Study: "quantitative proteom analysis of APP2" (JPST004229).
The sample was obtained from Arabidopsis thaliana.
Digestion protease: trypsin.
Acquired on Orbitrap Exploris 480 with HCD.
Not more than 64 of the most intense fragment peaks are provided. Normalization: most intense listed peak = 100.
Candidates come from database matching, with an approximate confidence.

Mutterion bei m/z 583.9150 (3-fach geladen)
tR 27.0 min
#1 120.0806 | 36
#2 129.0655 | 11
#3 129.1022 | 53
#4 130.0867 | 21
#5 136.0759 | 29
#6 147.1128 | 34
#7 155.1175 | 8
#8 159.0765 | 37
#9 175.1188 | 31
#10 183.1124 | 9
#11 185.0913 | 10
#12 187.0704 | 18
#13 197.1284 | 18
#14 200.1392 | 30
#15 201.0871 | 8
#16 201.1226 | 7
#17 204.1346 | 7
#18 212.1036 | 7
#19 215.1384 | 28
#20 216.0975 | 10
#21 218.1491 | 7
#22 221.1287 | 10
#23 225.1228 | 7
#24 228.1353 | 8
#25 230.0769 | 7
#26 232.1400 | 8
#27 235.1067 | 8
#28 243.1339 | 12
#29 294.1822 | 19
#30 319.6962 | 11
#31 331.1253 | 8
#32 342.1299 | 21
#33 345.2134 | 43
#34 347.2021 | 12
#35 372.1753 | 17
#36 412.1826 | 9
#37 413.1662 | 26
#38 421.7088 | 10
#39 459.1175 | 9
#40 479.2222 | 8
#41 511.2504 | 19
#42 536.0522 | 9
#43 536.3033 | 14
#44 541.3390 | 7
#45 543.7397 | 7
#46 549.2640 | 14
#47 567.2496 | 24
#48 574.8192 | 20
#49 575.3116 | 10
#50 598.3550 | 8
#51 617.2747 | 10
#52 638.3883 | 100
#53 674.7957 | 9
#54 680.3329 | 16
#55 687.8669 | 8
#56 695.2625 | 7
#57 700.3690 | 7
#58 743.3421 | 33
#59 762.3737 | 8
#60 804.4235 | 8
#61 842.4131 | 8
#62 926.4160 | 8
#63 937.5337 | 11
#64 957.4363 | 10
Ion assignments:
imm(F): 120.0806
a2: 159.0765
y1: 175.1188
b2: 187.0704
int. TND: 331.1253
y3: 347.2021
y7^2+: 372.1753
y8^2+: 421.7088
y9^2+: 479.2222
y10^2+: 543.7397
y5: 549.2640
y11^2+: 617.2747
y12^2+: 674.7957
y7: 743.3421
y8: 842.4131
y9: 957.4363
Candidates, best first:
* DATNDFEDVGHSDTAR [99%]
Modifications: none
Precursor mass error: -0.4 ppm
Explained intensity: 26%
Backbone bonds with an ion: 10 of 15
Protein: Cytochrome b5 isoform E (CYTB5-E, Q42342)
Location: 54-69
Protein's organism: Arabidopsis thaliana
Order taken from the database: D1-A2, T3-N4, G10-H11, S12-D13, T14-A15